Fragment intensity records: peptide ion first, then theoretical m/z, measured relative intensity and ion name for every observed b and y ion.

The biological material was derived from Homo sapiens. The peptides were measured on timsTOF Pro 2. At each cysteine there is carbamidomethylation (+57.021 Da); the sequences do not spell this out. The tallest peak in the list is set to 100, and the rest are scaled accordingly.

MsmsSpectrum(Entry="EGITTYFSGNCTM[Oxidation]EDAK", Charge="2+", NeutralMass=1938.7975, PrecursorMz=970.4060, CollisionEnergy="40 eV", mz=np.array([401.203,502.251,665.314,710.303,812.383,870.333,899.415,956.436,984.376,1041.398,1070.479,1128.430,1275.498,1331.557,1438.561,1539.609]), abundance=np.array([56,55,35,56,46,34,54,100,31,38,67,54,37,28,47,42]), label=["b4+","b5+","b6+","y6+","b7+","y7+","b8+","b9+","y8+","y9+","b10+","y10+","y11+","b12+","y12+","y13+"])

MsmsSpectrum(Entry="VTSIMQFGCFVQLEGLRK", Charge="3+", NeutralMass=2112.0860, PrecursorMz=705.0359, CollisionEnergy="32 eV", mz=np.array([288.155,401.239,473.319,532.280,602.362,625.340,653.850,660.339,715.446,727.385,791.414,807.407,843.505,856.934,864.428,913.476,942.573,956.992,1007.516,1024.459,1089.641,1171.527,1453.762,1511.739]), abundance=np.array([42,59,45,65,76,44,76,44,35,72,48,52,63,100,69,40,15,75,88,47,38,38,23,22]), label=["b3+","b4+","y4+","b5+","y5+","y10++","y11++","b6+","y6+","y12++","y13++","b7+","y7+","y14++","b8+","y15++","y8+","y16++","y17++","b9+","y9+","b10+","y12+","b13+"])

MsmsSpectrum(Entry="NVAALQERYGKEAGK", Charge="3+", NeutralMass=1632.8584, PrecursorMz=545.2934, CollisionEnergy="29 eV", mz=np.array([275.171,519.272,523.275,583.302,589.330,639.844,675.362,710.881,752.394,1037.537]), abundance=np.array([24,26,38,21,16,32,51,100,11,6]), label=["y3+","y9++","b9++","y10++","y6+","y11++","y12++","y13++","y7+","y9+"])

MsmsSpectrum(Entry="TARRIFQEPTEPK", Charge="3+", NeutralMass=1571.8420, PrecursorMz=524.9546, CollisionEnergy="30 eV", mz=np.array([244.166,286.158,373.208,437.256,485.294,501.778,550.304,571.309,600.828,622.835,665.349,700.351,713.875,745.447,873.505]), abundance=np.array([35,41,25,22,32,49,20,35,43,32,100,20,31,19,20]), label=["y2+","y5++","y3+","b7++","b4+","b8++","b9++","y5+","b10++","y10++","b11++","y6+","b12++","b6+","b7+"])

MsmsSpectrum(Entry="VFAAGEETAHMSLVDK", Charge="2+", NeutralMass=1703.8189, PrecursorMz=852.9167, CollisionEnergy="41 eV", mz=np.array([474.292,876.410,900.461,1130.551,1144.509,1316.615]), abundance=np.array([61,80,36,68,6,100]), label=["y4+","b9+","y8+","y10+","b11+","y12+"])

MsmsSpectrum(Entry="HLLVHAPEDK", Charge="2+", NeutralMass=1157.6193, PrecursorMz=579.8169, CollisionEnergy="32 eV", mz=np.array([251.150,463.303,488.235,559.272,671.399,696.331,795.400,897.494,908.484,1021.568]), abundance=np.array([62,60,79,60,6,100,63,25,49,48]), label=["b2+","b4+","y4+","y5+","b6+","y6+","y7+","b8+","y8+","y9+"])

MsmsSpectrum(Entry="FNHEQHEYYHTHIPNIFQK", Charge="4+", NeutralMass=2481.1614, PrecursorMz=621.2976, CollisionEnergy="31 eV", mz=np.array([325.187,373.713,397.172,399.178,422.240,430.255,461.694,617.838,624.757,649.367,656.279,693.286,699.370,743.810,746.420,780.902,793.338,812.340,845.423,859.504,868.882,922.380,974.430,996.562,1030.972,1097.610,1104.506,1234.669,1248.507,1486.613]), abundance=np.array([23,100,23,58,31,58,44,30,31,26,20,29,30,25,88,25,27,53,55,15,32,29,29,33,34,26,28,9,35,18]), label=["y5++","y6++","b6++","b3+","y3+","y7++","b7++","y10++","b9++","y5+","b5+","b10++","y11++","b11++","y6+","y12++","b6+","b12++","y13++","y7+","b13++","b7+","b15++","y8+","b16++","y9+","b17++","y10+","b9+","b11+"])